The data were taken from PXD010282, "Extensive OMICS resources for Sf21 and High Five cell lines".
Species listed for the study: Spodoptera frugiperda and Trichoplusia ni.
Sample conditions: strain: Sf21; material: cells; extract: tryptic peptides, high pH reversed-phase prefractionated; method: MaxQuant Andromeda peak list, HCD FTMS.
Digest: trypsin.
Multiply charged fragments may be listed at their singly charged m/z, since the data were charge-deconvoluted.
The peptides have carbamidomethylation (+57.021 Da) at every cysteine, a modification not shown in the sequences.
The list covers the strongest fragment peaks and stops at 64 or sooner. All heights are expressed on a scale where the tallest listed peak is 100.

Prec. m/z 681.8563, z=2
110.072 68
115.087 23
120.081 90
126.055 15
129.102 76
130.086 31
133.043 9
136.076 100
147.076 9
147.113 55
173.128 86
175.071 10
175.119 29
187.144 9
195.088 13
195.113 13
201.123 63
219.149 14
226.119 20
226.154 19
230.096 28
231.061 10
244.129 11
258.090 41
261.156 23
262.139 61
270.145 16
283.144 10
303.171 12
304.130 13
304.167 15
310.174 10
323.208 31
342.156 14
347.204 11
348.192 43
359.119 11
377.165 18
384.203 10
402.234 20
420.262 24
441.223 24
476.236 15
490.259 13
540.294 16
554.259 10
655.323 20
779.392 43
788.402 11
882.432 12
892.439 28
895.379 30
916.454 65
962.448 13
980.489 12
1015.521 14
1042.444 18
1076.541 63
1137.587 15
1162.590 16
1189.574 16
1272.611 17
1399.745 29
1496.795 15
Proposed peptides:
#1 SIFVHGFVVDDK (prob. 99%)
Precursor error: +0.1 ppm; Bonds covered: 9 of 11; Neutral mass: 1361.698 Da
Explained peaks: 110.072 imm. H; 120.081 imm. F; 129.102 y1-H2O; 130.086 y1-NH3; 147.113 y1; 173.128 a2; 195.088 HG internal; 201.123 b2; 231.061 DD internal; 244.129 y2-H2O; 262.139 y2; 304.167 GFV internal; 342.156 HGF internal; 348.192 b3; 377.165 y3; 384.203 FVH internal; 441.223 FVHG internal; 476.236 y4; 779.392 y7; 788.402 b7; 916.454 y8; 1015.521 y9; 1162.590 y10